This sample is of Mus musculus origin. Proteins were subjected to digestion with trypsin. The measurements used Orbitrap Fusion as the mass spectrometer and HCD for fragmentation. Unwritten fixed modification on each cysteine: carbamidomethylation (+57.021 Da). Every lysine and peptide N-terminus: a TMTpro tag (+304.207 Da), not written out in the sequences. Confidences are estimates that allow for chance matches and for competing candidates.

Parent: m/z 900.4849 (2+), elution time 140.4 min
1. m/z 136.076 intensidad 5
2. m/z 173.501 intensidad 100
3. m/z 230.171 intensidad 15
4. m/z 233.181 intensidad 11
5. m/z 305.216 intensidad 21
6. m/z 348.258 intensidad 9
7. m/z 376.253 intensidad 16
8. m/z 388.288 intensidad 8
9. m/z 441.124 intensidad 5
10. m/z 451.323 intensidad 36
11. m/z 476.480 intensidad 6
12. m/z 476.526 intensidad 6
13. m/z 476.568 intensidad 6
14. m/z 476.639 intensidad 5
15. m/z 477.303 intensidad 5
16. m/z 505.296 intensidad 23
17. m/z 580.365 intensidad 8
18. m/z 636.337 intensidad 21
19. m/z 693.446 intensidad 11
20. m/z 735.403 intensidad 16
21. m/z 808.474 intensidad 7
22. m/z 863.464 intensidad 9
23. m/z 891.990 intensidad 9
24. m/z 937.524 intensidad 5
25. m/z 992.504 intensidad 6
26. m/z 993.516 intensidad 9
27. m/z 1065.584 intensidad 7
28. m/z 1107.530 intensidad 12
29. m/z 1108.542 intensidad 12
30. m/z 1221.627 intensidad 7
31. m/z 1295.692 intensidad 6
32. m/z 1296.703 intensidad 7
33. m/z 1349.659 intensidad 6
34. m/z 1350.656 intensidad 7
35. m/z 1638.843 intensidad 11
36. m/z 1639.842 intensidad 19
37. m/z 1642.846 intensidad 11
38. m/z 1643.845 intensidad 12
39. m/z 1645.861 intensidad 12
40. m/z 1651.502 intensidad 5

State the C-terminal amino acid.
Lysine, i.e. K.

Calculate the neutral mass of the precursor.
That works out to 1798.955 Da: (m/z − 1.00728) × 2.

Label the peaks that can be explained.
451.323 [y1+], 580.365 [y2+], 693.446 [y3+], 808.474 [y4+], 937.524 [y5+], 1065.584 [y6+], 1295.692 [y8+], 376.253 [b1+], 505.296 [b2+], 636.337 [b3+], 735.403 [b4+], 863.464 [b5+], 992.504 [b6+], 1107.530 [b7+], 1349.659 [b9+], 348.258 [a1+], 477.303 [a2+], 891.990 [precursor-NH3++], 305.216 [intact tag], 1108.542 [b7+ 13C], 1296.703 [y8+ 13C], 1350.656 [b9+ 13C]

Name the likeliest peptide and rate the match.
AQ(deam)MVQEDLEK
Match confidence: very strong, 99%